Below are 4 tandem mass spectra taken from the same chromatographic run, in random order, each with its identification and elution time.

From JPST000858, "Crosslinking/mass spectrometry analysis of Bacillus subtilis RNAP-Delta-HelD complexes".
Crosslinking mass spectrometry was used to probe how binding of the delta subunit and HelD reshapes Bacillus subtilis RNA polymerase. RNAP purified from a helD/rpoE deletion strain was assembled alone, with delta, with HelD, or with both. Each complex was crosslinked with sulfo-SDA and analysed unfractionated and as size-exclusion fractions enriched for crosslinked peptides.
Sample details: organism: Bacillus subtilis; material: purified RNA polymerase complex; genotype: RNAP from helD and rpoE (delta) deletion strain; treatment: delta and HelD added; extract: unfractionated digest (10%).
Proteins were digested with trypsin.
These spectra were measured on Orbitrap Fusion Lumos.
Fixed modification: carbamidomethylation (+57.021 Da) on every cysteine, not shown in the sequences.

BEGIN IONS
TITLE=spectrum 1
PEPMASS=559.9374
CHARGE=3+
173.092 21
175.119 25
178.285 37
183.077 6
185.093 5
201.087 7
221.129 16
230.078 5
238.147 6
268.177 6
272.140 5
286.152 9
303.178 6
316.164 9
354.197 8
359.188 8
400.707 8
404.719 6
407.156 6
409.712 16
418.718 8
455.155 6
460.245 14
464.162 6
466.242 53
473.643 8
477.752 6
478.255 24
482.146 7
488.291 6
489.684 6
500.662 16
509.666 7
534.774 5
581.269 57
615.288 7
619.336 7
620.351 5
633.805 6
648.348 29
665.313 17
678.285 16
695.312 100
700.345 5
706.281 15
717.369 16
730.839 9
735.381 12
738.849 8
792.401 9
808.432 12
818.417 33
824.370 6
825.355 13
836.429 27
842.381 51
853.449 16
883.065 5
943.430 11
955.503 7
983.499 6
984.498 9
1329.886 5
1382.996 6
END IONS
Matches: {"KRFSESTFNDYQR": "99%"}
Fragment matches: 695.312: y5, 581.269: y4, 466.242: y3, 842.381: y6, 818.417: b7-H2O, 648.348: b5, 836.429: b7, 175.119: y1, 678.285: y5-NH3, 409.712: b7-H2O++, 717.369: b6-H2O, 825.355: y6-NH3, 735.381: b6, 808.432: a7, 943.430: y7, 316.164: b5-NH3++, 286.152: y2-NH3, 418.718: b7++, 359.188: b6-H2O++, 955.503: a8, 268.177: b2-NH3, 824.370: y6-H2O, 303.178: y2, 983.499: b8, 407.156: int. DYQ, 230.078: int. ND, 620.351: a5
Recorded at 31.0 min

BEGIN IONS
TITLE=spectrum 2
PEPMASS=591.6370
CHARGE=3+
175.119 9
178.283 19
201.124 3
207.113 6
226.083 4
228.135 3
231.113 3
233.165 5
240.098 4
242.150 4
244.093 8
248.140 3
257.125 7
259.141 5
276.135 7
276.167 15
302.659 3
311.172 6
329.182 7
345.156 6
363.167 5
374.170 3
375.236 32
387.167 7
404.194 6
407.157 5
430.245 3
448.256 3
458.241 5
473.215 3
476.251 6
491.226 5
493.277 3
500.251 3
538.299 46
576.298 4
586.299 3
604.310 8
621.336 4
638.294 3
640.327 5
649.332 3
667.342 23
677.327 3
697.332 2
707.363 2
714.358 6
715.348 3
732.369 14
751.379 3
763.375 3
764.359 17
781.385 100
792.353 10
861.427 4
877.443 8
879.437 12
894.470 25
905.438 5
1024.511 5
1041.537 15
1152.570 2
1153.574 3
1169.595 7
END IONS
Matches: {"AGLSFQQFINEYVTR": "99%"}
Fragment matches: 781.385: y6, 538.299: y4, 375.236: y3, 894.470: y7, 667.342: y5, 764.359: y6-NH3, 1041.537: y8, 276.167: y2, 732.369: b7, 879.437: b8, 175.119: y1, 244.093: int. NE, 877.443: y7-NH3, 604.310: b6, 276.135: int. FQ, 329.182: b4, 257.125: int. QQ, 1169.595: y9, 714.358: b7-H2O, 345.156: int. SFQ-H2O, 404.194: int. FQQ, 311.172: b4-H2O, 476.251: b5, 259.141: y2-NH3, 363.167: int. SFQ, 1024.511: y8-NH3, 407.157: int. NEY, 491.226: int. SFQQ, 458.241: b5-H2O, 640.327: y10-H2O++, 242.150: b3, 861.427: b8-H2O, 576.298: y9-H2O++, 226.083: int. NE-H2O, 586.299: b6-H2O, 715.348: b7-NH3, 649.332: y10++, 763.375: y6-H2O, 248.140: int. FQ-CO, 228.135: int. IN, 1153.574: y9-NH3 M+1, 201.124: int. LS, 448.256: a5, 1152.570: y9-NH3
Recorded at 98.5 min

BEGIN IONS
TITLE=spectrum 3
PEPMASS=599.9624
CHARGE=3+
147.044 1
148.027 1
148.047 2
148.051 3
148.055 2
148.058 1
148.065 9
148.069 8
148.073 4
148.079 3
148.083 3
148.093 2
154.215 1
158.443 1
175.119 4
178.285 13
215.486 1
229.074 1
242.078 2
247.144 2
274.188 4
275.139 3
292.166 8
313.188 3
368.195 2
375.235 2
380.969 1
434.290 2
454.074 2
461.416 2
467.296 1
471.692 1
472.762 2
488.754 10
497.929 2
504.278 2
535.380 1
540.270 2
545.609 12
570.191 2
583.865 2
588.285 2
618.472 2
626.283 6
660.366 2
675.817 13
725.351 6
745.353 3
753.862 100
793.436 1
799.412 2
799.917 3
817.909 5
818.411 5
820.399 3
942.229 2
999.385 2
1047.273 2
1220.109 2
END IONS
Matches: {"YKGVVCDRCGVEVTR": "99%"}
Fragment matches: 753.862: y13++, 675.817: y11++, 545.609: y14+++, 488.754: y8++, 292.166: b2, 725.351: y12++, 626.283: y10++, 818.411: y14++ M+1, 817.909: y14++, 175.119: y1, 275.139: b2-NH3, 820.399: y7, 745.353: y13-NH3++, 375.235: y3, 504.278: y4, 660.366: y6
Recorded at 32.6 min

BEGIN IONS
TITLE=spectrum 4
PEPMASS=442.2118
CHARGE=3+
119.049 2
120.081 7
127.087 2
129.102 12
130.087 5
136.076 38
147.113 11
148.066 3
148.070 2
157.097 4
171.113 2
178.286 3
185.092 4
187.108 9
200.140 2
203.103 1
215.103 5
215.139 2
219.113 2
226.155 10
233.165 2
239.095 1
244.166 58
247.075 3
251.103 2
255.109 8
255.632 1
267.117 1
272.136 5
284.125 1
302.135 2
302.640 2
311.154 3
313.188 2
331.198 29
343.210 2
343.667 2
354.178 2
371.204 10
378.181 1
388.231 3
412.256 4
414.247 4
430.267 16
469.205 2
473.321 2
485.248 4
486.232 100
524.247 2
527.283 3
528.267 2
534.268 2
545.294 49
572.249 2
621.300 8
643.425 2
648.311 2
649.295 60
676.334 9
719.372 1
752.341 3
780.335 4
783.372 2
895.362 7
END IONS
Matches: {"DRVDYMDVSPK": "99%"}
Fragment matches: 486.232: b4, 649.295: b5, 244.166: y2, 545.294: y5, 136.076: immonium Y, 331.198: y3, 430.267: y4, 129.102: y1-H2O, 147.113: y1, 371.204: b3, 226.155: y2-H2O, 187.108: int. VS, 676.334: y6, 255.109: b2-NH3, 621.300: a5, 895.362: b7, 272.136: b2, 215.103: int. VD, 130.087: y1-NH3, 412.256: y4-H2O, 780.335: b6, 185.092: int. SP, 157.097: y3-H2O++, 247.075: int. MD, 752.341: a6, 527.283: y5-H2O, 302.135: int. DVS, 313.188: y3-H2O, 354.178: b3-NH3, 534.268: int. RVDY, 528.267: y5-NH3, 469.205: b4-NH3, 343.210: a3, 284.125: int. DVS-H2O
Recorded at 43.7 min